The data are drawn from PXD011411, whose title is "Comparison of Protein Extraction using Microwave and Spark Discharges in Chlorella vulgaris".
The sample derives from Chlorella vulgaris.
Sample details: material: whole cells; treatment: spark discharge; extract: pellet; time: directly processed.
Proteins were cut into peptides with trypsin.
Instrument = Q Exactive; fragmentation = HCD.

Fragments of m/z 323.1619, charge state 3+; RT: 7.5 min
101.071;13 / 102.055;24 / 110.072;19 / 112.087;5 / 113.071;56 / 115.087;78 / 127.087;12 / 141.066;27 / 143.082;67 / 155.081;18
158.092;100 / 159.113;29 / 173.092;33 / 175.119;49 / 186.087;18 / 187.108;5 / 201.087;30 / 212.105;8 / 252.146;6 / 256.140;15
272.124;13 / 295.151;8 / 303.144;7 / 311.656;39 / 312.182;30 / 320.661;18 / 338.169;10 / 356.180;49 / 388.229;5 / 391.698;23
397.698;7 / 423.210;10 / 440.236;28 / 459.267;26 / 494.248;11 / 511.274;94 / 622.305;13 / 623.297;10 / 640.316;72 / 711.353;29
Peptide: [Carbamidomethyl]-GAAAEAQHR
How sure: leaning
Explained peaks:
101.071;13 = Imm-Q / 102.055;24 = Imm-E / 110.072;19 = Imm-H / 112.087;5 = Imm-R-NH3 / 113.071;56 = unknown / 115.087;78 = internal AA-CO / 127.087;12 = unknown / 141.066;27 = unknown / 143.082;67 = internal AA / 155.081;18 = unknown
158.092;100 = a2+ / 159.113;29 = unknown / 173.092;33 = internal AE-CO / 175.119;49 = y1+ / 186.087;18 = b2+ / 187.108;5 = unknown / 201.087;30 = internal AE / 212.105;8 = unknown / 252.146;6 = unknown / 256.140;15 = y4++
272.124;13 = internal AAE / 295.151;8 = y2-NH3+ / 303.144;7 = unknown / 311.656;39 = y5-H2O++ / 312.182;30 = unknown / 320.661;18 = y5++ / 338.169;10 = unknown / 356.180;49 = y6++ / 388.229;5 = unknown / 391.698;23 = y7++
397.698;7 = unknown / 423.210;10 = y3-NH3+ / 440.236;28 = y3+ / 459.267;26 = unknown / 494.248;11 = y4-NH3+ / 511.274;94 = y4+ / 622.305;13 = y5-H2O+ / 623.297;10 = unknown / 640.316;72 = y5+ / 711.353;29 = y6+